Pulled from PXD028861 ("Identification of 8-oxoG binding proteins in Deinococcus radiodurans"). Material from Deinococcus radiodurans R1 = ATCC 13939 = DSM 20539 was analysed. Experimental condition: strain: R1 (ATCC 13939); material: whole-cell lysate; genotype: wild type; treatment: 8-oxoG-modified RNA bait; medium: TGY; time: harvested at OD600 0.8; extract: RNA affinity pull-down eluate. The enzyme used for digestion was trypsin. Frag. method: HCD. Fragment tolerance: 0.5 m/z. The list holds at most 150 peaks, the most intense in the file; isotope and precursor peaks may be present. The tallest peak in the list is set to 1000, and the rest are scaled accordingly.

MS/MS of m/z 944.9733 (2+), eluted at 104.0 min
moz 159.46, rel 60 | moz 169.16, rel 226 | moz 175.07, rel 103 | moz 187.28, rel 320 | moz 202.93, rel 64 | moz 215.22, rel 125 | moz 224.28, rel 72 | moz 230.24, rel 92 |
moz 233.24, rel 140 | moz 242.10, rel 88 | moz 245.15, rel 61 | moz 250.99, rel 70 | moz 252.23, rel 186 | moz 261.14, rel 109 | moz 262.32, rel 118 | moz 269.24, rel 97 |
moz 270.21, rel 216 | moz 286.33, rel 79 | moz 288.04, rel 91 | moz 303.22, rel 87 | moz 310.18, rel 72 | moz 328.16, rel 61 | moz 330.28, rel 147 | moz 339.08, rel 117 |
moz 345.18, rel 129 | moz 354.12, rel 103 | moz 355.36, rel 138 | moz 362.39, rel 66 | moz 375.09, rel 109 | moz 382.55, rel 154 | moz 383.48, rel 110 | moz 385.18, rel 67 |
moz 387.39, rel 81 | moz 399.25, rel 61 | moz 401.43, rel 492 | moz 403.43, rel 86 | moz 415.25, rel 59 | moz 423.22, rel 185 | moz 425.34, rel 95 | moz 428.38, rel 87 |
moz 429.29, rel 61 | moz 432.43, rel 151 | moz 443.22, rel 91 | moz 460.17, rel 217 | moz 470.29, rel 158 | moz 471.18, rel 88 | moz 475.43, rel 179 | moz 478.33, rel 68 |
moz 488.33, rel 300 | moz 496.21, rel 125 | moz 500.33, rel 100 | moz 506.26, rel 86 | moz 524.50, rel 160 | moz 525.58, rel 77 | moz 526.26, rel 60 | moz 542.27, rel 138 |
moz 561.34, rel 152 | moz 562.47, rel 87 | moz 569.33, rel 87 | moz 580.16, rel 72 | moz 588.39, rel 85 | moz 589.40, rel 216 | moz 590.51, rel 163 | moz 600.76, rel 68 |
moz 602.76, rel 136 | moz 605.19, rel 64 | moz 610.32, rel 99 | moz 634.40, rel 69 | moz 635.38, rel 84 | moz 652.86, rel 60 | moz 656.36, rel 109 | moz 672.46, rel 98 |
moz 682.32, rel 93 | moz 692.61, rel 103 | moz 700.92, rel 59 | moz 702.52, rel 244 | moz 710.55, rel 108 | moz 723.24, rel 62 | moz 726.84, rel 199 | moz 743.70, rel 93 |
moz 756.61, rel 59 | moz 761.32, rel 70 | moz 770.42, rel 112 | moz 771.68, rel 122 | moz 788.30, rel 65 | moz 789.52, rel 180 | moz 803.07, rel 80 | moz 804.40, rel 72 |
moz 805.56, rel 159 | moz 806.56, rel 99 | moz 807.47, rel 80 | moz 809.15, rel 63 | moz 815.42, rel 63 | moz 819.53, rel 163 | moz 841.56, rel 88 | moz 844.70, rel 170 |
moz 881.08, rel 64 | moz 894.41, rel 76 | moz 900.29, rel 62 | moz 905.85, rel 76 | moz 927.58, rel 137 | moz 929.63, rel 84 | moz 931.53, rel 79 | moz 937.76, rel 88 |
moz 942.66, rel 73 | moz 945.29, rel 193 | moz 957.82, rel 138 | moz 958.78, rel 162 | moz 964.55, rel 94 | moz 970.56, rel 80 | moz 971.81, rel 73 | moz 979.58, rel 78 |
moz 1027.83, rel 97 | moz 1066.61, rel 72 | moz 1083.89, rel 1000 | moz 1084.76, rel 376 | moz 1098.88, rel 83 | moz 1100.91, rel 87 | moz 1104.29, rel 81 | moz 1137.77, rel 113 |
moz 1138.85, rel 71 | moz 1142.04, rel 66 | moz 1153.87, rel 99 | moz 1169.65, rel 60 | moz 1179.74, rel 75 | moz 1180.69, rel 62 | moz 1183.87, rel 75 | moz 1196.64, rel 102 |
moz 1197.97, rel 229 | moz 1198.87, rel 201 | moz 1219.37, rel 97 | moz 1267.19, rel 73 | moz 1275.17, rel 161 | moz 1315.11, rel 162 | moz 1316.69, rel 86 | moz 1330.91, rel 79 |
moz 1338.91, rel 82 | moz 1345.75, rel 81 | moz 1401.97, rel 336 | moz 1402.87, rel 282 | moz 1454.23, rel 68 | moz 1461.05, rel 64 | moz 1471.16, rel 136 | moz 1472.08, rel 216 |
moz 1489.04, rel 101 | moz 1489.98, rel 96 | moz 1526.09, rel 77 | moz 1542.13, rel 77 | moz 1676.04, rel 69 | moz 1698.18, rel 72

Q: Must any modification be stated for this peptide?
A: The answer is no.

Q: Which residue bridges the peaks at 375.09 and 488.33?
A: The residue mass of leucine or isoleucine (L/I) is 113.08, which matches the gap of 113.24.

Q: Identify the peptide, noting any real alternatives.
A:
1. GSDDIGFNPGNILNTLNK: 99%

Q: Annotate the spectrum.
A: 261.14: y2, 475.43: y4, 589.40: y5, 702.52: y6, 929.63: y8, 1083.89: y10, 1197.97: y11, 1401.97: y13, 375.09: b4, 488.33: b5, 1179.74: y11-H2O, 242.10: b3-H2O, 470.29: b5-H2O, 788.30: b8-H2O, 789.52: b8-NH3, 942.66: b10-H2O, 1169.65: b12-H2O, 692.61: b7 or y13-H2O(2+), 1084.76: y10 isotope, 1198.87: y11 isotope, 1402.87: y13 isotope